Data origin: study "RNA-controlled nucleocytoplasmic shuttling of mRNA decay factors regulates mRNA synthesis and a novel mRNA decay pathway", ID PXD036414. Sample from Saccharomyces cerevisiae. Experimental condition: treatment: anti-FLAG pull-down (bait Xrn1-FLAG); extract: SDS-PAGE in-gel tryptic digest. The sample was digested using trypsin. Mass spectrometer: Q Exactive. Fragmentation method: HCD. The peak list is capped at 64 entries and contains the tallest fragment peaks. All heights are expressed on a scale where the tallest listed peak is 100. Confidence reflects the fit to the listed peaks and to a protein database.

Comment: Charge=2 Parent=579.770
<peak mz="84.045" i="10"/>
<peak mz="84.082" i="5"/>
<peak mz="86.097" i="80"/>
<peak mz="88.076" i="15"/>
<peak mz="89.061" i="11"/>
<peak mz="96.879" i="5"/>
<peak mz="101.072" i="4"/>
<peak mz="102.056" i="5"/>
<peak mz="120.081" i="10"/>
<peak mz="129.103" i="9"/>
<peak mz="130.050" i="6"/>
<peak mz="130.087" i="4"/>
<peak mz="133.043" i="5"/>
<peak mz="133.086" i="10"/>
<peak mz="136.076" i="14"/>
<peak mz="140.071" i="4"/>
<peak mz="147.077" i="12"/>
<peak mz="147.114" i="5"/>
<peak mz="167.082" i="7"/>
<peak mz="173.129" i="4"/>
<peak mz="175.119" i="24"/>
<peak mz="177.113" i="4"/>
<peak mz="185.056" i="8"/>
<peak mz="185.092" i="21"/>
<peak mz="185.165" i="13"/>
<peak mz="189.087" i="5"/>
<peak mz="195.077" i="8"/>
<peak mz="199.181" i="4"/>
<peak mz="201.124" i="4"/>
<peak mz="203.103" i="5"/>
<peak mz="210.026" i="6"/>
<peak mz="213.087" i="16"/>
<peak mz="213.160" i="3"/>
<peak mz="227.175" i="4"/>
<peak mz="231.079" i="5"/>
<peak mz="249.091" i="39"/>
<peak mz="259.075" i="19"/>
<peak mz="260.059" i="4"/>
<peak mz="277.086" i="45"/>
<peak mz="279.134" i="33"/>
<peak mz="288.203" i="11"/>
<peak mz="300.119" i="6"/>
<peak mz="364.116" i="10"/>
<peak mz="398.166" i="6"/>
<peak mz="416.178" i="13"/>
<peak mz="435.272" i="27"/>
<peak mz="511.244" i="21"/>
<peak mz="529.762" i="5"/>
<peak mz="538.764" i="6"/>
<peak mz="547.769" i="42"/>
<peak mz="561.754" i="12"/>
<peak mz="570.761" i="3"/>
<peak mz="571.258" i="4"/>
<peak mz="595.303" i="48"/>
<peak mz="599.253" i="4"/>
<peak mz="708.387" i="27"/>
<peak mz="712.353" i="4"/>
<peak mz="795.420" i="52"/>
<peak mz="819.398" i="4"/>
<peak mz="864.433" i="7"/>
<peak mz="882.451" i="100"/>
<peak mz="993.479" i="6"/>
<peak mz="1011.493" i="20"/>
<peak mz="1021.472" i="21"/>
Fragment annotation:
- y1, 175.12
- y2, 288.20
- y3, 435.27
- y4, 595.30
- y5, 708.39
- y6, 795.42
- y7, 882.45
- y8, 1011.49
- b2, 277.09
- b3, 364.12
- y7-H2O, 864.43
- y8-H2O, 993.48
- b2-CH4SO, 213.09
- b2-H2O, 259.08
- b3-CH4SO, 300.12
- a2, 249.09
- parent-CH4SO++, 547.77
- parent-H2O++, 570.76
- parent-NH3++, 571.26
- internal SL-CO, 173.13
- internal SL, 201.12
- E-H2O immonium, 84.05
- L/I immonium, 86.10
- E immonium, 102.06
- F immonium, 120.08
- C(cam) immonium, 133.04
Plausible peptides: {"M(+15.99)ESSLC(+57.02)FLR": 0.99}
Formula: C48H79N13O16S2
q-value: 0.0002
Precursor neutral mass: 1157.525 Da
Residues the ladder does not order: none